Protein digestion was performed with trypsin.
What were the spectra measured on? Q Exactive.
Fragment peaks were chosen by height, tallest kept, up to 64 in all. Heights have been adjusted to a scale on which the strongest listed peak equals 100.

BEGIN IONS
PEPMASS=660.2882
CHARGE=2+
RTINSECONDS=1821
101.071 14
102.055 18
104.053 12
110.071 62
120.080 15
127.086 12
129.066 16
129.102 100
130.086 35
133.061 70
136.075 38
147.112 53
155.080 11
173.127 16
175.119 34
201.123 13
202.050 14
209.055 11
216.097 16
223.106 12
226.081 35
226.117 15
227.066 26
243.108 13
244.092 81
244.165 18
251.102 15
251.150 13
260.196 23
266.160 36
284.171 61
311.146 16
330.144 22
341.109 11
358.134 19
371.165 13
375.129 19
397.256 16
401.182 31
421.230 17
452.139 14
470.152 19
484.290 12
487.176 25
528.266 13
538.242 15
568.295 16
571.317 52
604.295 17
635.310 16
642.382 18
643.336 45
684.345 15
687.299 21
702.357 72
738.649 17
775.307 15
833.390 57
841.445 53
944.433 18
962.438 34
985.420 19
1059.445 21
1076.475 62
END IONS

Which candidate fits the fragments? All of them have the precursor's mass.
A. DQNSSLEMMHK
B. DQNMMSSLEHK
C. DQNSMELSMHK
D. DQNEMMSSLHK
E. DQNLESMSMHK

D
Match counts for b and y ions: 6 for A, 6 for B, 6 for C, 12 for D and 7 for E.

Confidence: 99%
Interpreted peaks: 147.112 -> y1; 284.171 -> y2; 397.256 -> y3; 484.290 -> y4; 571.317 -> y5; 702.357 -> y6; 833.390 -> y7; 962.438 -> y8; 1076.475 -> y9; 244.092 -> b2; 358.134 -> b3; 487.176 -> b4; 129.102 -> y1-18; 130.086 -> y1-17; 266.160 -> y2-18; 684.345 -> y6-18; 944.433 -> y8-18; 1059.445 -> y9-17; 226.081 -> b2-18; 227.066 -> b2-17; 341.109 -> b3-17; 470.152 -> b4-17; 216.097 -> a2; 330.144 -> a3; 173.127 -> SL-28 internal; 201.123 -> SL internal; 243.108 -> QN internal; 251.150 -> LH internal; 375.129 -> NEM internal; 101.071 -> Q immonium; 102.055 -> E immonium; 104.053 -> M immonium; 110.071 -> H immonium